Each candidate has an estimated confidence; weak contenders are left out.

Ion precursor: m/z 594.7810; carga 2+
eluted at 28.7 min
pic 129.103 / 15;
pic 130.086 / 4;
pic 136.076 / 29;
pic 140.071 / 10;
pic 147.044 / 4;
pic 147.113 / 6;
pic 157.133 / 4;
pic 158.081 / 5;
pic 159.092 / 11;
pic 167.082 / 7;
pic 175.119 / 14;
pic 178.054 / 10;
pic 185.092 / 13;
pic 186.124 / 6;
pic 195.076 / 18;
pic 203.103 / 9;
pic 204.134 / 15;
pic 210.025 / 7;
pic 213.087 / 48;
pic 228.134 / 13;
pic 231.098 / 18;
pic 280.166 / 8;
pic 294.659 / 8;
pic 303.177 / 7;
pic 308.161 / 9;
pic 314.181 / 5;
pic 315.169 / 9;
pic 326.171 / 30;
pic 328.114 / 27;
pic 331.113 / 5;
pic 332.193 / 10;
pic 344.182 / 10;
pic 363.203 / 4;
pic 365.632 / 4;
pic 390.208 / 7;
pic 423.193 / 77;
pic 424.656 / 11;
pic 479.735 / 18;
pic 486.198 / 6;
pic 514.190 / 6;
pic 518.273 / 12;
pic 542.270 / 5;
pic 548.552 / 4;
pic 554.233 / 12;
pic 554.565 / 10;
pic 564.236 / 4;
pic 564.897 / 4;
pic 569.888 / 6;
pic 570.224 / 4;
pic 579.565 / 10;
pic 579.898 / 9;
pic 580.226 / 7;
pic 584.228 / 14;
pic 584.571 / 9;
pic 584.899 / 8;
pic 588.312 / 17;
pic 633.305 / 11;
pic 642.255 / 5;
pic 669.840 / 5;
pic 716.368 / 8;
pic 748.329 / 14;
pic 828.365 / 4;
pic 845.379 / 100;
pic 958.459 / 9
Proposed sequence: ETLPDDWQGK
Reliability: 99%
PTMs: none
Elemental formula: C52H77N13O19
Calculated monoisotopic mass: 1187.5459 Da
Share of listed intensity explained: 58%
Cleavages seen: 8 of 9
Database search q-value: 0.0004
Protein's organism: Dictyostelium discoideum
Residues the ladder does not order: E1-T2
Fragment annotation: {"y1-H2O": 129.103, "y1-NH3": 130.086, "y1": 147.113, "Imm-W": 159.092, "y2-H2O": 186.124, "a2": 203.103, "y2": 204.134, "b2-H2O": 213.087, "b2": 231.098, "y3-H2O": 314.181, "y3-NH3": 315.169, "b3-H2O": 326.171, "int PDD": 328.114, "y3": 332.193, "b3": 344.182, "y7^2+": 423.193, "y8^2+": 479.735, "int PDDW": 514.190, "y4": 518.273, "y5": 633.305, "int PDDWQ": 642.255, "y6": 748.329, "y7": 845.379, "y8": 958.459}

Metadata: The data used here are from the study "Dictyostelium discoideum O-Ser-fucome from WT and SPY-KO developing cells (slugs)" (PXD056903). Source species: Dictyostelium discoideum. O-fucosylated proteins of Dictyostelium discoideum slugs were captured by immunoprecipitation with anti-O-Ser-fucose antibodies. Wild-type AX3 was compared with a spy knockout lacking the O-fucosyltransferase, using three biological replicates with three technical replicates each. Experimental condition: strain: AX3; genotype: wild type; treatment: immunoprecipitation with anti-O-Ser-fucose antibody; extract: anti-FOS immunoprecipitate. The digesting enzyme was trypsin. Instrument used: Q Exactive Plus. Fragmentation used: HCD.